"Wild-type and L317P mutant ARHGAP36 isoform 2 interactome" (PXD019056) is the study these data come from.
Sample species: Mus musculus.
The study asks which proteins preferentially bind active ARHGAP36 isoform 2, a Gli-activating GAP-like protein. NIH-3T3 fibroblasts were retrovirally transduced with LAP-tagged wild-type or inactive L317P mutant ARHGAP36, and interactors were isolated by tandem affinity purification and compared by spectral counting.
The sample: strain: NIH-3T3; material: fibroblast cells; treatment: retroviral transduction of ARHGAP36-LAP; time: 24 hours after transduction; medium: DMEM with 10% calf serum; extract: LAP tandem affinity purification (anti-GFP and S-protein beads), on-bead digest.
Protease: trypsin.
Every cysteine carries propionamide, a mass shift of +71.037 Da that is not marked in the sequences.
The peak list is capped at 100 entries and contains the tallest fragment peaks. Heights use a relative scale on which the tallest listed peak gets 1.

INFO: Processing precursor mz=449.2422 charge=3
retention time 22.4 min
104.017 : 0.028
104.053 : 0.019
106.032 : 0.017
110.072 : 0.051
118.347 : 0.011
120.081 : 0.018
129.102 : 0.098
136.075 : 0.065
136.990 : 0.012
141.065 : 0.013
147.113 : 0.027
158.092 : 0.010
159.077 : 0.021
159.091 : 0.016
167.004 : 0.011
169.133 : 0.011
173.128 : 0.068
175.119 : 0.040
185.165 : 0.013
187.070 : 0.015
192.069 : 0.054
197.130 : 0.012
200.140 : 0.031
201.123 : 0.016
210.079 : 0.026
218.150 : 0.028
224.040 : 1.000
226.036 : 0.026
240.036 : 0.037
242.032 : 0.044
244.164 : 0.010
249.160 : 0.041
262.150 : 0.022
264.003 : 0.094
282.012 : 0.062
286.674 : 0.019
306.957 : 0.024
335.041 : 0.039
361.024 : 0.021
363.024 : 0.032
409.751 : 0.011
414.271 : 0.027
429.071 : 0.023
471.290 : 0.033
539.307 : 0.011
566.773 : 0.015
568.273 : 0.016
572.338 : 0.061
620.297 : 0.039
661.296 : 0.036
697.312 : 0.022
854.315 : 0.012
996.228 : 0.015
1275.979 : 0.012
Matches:
1. GEMKGSAITGPVAK	90%
Formula: C57H100N16O19S
Monoisotopic mass: 1344.7071 Da
Precursor error: -1.8 ppm
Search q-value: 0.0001
Species: Mus musculus
Measured neutral mass: 1344.705 Da
Order taken from the database: G1-E2, M3-A7, P11-V12
What each peak is: 104.053 -> M immonium | 129.102 -> y1-H2O | 147.113 -> y1 | 159.077 -> a2 | 187.070 -> b2 | 200.140 -> y2-H2O | 201.123 -> y2-NH3 | 218.150 -> y2 | 286.674 -> y6++ | 414.271 -> y4 | 471.290 -> y5 | 572.338 -> y6 | 661.296 -> b7